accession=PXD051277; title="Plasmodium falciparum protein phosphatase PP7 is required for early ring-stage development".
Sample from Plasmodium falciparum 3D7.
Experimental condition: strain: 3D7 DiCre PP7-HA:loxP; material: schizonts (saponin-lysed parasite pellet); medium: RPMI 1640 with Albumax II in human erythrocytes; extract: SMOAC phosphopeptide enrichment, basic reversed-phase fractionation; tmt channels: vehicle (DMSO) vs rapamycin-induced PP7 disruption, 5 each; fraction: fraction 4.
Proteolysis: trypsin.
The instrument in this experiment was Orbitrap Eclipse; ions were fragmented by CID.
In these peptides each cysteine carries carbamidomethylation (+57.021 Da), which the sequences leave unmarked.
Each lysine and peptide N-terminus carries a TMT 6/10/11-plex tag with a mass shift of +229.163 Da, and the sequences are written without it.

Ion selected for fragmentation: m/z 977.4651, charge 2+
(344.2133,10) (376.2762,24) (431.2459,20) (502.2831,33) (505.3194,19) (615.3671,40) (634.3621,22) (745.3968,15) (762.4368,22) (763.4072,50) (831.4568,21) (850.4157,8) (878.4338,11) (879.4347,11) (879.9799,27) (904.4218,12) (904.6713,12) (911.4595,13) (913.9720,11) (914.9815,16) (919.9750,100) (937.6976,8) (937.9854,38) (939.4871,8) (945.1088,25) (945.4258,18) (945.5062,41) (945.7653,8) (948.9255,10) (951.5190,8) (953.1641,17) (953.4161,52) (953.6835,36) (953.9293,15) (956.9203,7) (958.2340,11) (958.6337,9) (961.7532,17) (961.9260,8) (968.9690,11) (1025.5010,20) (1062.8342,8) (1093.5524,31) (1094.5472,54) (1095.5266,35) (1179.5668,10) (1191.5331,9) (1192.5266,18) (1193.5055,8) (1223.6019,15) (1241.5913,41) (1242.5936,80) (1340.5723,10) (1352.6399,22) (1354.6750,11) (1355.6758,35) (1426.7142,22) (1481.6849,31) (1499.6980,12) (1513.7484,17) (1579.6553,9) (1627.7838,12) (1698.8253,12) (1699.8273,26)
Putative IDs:
#1 NSAIFS[Phospho]FDEEEK	confident
PTMs: phosphorylation on S6
Theoretical neutral mass: 1952.9174 Da
Matched intensity: 29%
Bond coverage: 11 of 11
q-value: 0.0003
Protein match: Plasmodium RESA N-terminal domain-containing protein (PF3D7_0424600, Q8IFM0)
Location: 23-34
Taxon: Plasmodium falciparum
Order not shown by the fragments: none
Identified fragments: 344.2133 is b1; 376.2762 is y1; 431.2459 is b2; 502.2831 is b3; 505.3194 is y2; 615.3671 is b4; 634.3621 is y3; 745.3968 is y4-H2O; 762.4368 is b5; 763.4072 is y4; 831.4568 is b6-H3PO4; 878.4338 is y5; 879.4347 is y5 M+1; 1025.5010 is y6; 1093.5524 is b8-H3PO4; 1191.5331 is b8; 1241.5913 is y8-H3PO4; 1354.6750 is y9-H3PO4